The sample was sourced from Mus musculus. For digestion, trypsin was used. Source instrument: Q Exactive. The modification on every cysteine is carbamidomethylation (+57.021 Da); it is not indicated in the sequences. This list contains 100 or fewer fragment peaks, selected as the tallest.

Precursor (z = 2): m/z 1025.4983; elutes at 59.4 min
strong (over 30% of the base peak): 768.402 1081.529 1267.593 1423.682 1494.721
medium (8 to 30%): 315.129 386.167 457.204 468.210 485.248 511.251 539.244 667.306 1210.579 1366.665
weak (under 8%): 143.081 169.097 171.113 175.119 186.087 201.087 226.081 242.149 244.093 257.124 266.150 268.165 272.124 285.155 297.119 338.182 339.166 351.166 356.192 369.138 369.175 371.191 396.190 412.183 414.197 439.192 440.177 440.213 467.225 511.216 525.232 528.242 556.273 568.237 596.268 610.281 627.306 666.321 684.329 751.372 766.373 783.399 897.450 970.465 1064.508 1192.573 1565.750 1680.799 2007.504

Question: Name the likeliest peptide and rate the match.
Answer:
  VAAENAAGVGEPSEPSVFYR (99%)

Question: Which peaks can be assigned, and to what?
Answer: y(1) 175.119; y(2) 338.182; y(3) 485.248; y(6) 768.402; y(7) 897.450; y(9) 1081.529; y(10) 1210.579; y(11) 1267.593; y(12) 1366.665; y(13) 1423.682; y(14) 1494.721; b(2) 171.113; b(3) 242.149; b(4) 371.191; b(6) 556.273; b(7) 627.306; b(8) 684.329; b(9) 783.399; b(17) 1565.750; y(6)-NH3 751.372; y(9)-NH3 1064.508; y(10)-H2O 1192.573; b(5)-H2O 467.225; b(5)-NH3 468.210; b(6)-NH3 539.244; b(7)-NH3 610.281; b(8)-H2O 666.321; b(8)-NH3 667.306; b(9)-NH3 766.373; int AA 143.081; int NA 186.087; int AE 201.087; int EN-H2O 226.081; int EN 244.093; int NAA 257.124; int AAE 272.124; int AGVG 285.155; int AEN-H2O 297.119; int AEN 315.129; int AAEN 386.167

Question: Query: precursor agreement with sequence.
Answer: The expected m/z is 1025.4974, making the error +0.8 ppm.

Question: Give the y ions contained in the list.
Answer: y1, y2, y3, y6, y7, y9, y10, y11, y12, y13 and y14.